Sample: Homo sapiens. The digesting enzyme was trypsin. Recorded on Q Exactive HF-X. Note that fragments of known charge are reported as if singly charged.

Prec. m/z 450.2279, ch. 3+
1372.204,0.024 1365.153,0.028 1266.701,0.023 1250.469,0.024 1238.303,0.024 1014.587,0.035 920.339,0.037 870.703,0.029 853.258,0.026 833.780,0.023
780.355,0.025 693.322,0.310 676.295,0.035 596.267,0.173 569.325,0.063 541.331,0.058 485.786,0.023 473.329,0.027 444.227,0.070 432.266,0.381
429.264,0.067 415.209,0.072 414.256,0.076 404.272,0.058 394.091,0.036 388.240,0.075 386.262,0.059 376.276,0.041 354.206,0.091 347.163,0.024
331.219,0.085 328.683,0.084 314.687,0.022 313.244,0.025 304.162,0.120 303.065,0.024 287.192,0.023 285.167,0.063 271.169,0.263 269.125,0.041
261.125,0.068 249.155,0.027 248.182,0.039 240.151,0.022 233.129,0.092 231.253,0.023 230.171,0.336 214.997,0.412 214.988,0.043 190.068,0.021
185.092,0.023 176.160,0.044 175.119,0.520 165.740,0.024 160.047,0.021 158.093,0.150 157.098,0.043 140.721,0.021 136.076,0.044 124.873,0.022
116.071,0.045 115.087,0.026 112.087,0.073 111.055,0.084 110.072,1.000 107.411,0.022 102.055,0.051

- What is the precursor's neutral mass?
  The calculation (m/z − 1.00728) × 3 returns 1347.662 Da.

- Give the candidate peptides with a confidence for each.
  (tmt)-TTHSPYEER (0.99)

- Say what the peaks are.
  175.119 = y1, 304.162 = y2, 596.267 = y4, 693.322 = y5, 347.163 = y5(2+), 780.355 = y6, 331.219 = b1, 432.266 = b2, 569.325 = b3, 285.167 = b3(2+), 328.683 = b4(2+), 158.093 = y1-NH3, 676.295 = y5-NH3, 414.256 = b2-H2O, 404.272 = a2, 541.331 = a3, 444.227 = precursor-H2O(3+), 157.098 = internal SP-CO, 185.092 = internal SP, 233.129 = internal PY-CO, 261.125 = internal PY, 102.055 = imm(E), 110.072 = imm(H), 112.087 = imm(R-NH3), 136.076 = imm(Y), 230.171 = intact tag

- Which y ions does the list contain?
  y1, y2, y4, y5 and y6.

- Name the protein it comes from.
  Putative RNA-binding protein 15B (RBM15B, Q8NDT2), residues 606 to 614.

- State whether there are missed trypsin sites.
  No.